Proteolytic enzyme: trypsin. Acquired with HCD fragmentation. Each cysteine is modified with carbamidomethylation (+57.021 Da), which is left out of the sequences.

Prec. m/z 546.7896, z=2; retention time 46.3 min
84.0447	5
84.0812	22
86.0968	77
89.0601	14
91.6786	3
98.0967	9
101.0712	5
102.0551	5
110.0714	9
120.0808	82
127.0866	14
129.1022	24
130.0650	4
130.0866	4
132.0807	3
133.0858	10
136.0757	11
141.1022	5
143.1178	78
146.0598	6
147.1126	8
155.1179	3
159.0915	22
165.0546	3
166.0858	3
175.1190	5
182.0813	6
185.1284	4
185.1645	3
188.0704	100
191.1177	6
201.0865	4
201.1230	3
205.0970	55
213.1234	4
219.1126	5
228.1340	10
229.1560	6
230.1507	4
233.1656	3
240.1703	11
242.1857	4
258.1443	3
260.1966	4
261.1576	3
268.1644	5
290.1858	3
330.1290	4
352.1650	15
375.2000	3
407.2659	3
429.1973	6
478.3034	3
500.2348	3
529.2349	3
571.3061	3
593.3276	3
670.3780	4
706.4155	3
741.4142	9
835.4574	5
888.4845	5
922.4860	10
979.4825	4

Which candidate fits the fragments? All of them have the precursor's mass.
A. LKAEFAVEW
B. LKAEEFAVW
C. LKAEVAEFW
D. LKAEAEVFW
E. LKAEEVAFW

Candidate E: LKAEEVAFW.

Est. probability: 99%
Peak annotations:
| m/z | ion |
|---|---|
| 120.0808 | imm(F) |
| 86.0968 | imm(L/I) |
| 205.0970 | y1 |
| 159.0915 | imm(W) |
| 84.0812 | imm(K-NH3) |
| 352.1650 | y2 |
| 741.4142 | b7 |
| 429.1973 | AEEV internal |
| 102.0551 | imm(E) |
| 84.0447 | imm(E-H2O) |
| 888.4845 | b8 |
| 670.3780 | b6 |
| 330.1290 | AEE internal |
| 242.1857 | b2 |
| 979.4825 | y8 |
| 213.1234 | b4-NH3++ |
| 571.3061 | b5 |